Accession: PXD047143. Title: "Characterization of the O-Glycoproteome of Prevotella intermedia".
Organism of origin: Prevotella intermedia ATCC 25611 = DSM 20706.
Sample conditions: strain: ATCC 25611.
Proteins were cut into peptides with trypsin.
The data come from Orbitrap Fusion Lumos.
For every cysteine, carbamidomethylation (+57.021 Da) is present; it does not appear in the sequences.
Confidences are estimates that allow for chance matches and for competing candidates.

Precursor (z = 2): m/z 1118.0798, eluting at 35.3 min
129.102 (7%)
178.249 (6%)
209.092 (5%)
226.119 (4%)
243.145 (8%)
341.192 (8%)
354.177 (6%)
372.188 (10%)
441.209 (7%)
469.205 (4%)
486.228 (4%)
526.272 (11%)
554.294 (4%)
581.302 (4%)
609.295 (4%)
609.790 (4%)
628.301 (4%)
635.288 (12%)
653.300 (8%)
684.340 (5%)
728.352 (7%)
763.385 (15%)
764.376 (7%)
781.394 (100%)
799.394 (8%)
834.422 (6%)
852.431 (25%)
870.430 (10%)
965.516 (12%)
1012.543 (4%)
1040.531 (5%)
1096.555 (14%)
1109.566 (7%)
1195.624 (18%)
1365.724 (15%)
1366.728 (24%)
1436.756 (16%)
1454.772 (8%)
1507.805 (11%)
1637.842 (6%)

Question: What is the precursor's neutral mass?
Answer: 2234.145 Da, the result of (m/z minus 1.00728) times 2.

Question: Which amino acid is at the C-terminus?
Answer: Lysine (K).

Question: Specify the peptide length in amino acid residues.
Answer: Its length is 22 residues.

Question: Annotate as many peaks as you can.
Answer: y_3 at 341.192; y_5 at 526.272; y_7 at 684.340; y_8 at 781.394; y_9 at 852.431; y_10 at 965.516; y_11 at 1096.555; y_12 at 1195.624; y_14 at 1365.724; y_15 at 1436.756; y_16 at 1507.805; b_2 at 243.145; b_3 at 372.188; b_4 at 486.228; b_6 at 728.352; b_7 at 799.394; b_8 at 870.430; b_10 at 1040.531; b_14 at 1454.772; y_1-H2O at 129.102; y_8-H2O at 763.385; y_9-H2O at 834.422; b_2-NH3 at 226.119; b_3-H2O at 354.177; b_4-NH3 at 469.205; b_5-H2O at 581.302; a_10 at 1012.543; p-NH3^2 at 1109.566; internal PGTGQ at 441.209; y_14+i at 1366.728

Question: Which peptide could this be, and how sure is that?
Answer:
- NKENLEAAGIVMLAPGTGQGHK - almost certain, 99%